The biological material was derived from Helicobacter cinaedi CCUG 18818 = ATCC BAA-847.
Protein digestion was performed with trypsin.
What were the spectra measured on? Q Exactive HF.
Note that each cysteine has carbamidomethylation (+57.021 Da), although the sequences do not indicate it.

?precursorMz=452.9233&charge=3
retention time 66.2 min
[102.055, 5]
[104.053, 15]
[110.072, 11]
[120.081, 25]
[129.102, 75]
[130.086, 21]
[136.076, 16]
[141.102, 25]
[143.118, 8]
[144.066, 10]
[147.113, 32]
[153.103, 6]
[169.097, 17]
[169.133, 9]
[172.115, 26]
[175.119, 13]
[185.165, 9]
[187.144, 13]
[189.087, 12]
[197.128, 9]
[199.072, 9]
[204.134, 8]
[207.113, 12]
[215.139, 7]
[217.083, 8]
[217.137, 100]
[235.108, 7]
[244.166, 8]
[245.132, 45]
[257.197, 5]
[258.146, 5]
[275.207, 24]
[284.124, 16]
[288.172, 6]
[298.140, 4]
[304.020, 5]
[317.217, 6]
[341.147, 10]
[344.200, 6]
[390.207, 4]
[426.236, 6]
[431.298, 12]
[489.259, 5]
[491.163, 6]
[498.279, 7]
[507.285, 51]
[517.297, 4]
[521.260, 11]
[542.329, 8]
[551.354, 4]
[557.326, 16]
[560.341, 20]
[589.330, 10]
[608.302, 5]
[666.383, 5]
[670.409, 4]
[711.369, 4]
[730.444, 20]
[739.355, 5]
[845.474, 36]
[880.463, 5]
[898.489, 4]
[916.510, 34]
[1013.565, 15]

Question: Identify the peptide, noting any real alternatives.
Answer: MLVPADGIEGVKK
Assignment confidence: 99%

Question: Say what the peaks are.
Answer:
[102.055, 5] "Imm-E"
[104.053, 15] "Imm-M"
[110.072, 11] "unknown"
[120.081, 25] "unknown"
[129.102, 75] "y1-H2O"
[130.086, 21] "y1-NH3"
[136.076, 16] "unknown"
[141.102, 25] "internal PA-CO"
[143.118, 8] "unknown"
[144.066, 10] "unknown"
[147.113, 32] "y1"
[153.103, 6] "unknown"
[169.097, 17] "internal PA"
[169.133, 9] "internal VP-CO"
[172.115, 26] "unknown"
[175.119, 13] "unknown"
[185.165, 9] "unknown"
[187.144, 13] "unknown"
[189.087, 12] "unknown"
[197.128, 9] "internal VP"
[199.072, 9] "unknown"
[204.134, 8] "unknown"
[207.113, 12] "unknown"
[215.139, 7] "unknown"
[217.083, 8] "unknown"
[217.137, 100] "a2"
[235.108, 7] "unknown"
[244.166, 8] "unknown"
[245.132, 45] "b2"
[257.197, 5] "y2-H2O"
[258.146, 5] "unknown"
[275.207, 24] "y2"
[284.124, 16] "internal PAD"
[288.172, 6] "unknown"
[298.140, 4] "unknown"
[304.020, 5] "unknown"
[317.217, 6] "unknown"
[341.147, 10] "internal PADG"
[344.200, 6] "b3"
[390.207, 4] "unknown"
[426.236, 6] "unknown"
[431.298, 12] "y4"
[489.259, 5] "unknown"
[491.163, 6] "unknown"
[498.279, 7] "y10-H2O 2+"
[507.285, 51] "y10 2+"
[517.297, 4] "unknown"
[521.260, 11] "unknown"
[542.329, 8] "y5-H2O"
[551.354, 4] "unknown"
[557.326, 16] "unknown"
[560.341, 20] "y5"
[589.330, 10] "unknown"
[608.302, 5] "unknown"
[666.383, 5] "unknown"
[670.409, 4] "unknown"
[711.369, 4] "unknown"
[730.444, 20] "y7"
[739.355, 5] "unknown"
[845.474, 36] "y8"
[880.463, 5] "unknown"
[898.489, 4] "unknown"
[916.510, 34] "y9"
[1013.565, 15] "y10"